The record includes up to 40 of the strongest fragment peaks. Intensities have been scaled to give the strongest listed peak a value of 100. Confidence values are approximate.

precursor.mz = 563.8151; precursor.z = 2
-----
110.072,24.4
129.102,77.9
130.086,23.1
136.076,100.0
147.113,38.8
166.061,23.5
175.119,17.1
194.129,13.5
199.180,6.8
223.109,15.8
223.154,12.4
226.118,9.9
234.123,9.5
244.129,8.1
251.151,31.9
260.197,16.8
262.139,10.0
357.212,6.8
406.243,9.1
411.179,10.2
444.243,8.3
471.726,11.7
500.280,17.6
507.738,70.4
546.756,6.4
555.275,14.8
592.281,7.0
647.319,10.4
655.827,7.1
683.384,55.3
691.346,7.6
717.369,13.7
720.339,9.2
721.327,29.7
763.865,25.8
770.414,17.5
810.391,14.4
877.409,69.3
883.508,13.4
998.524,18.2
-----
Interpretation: KDLSPGSAPVR, secure, 99%
Mass error: +1.3 ppm | Matched intensity: 16% | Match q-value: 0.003 | Termini: one end was not made by the enzyme | Order taken from the database: P5-V10
Identified fragments:
- y1, 175.119
- y7, 683.384
- y8, 770.414
- y10, 998.524
- b2, 244.129
- b3, 357.212
- b4, 444.243
- b2-H2O, 226.118

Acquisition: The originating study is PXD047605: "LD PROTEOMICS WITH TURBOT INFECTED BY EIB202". The sample material stems from Scophthalmus maximus. Sample details: material: liver lipid droplets; time: 48 hours post-injection; treatment: PBS injection (control). Enzyme used for proteolysis: trypsin. Instrument used: Q Exactive HF. Fragmentation used: HCD.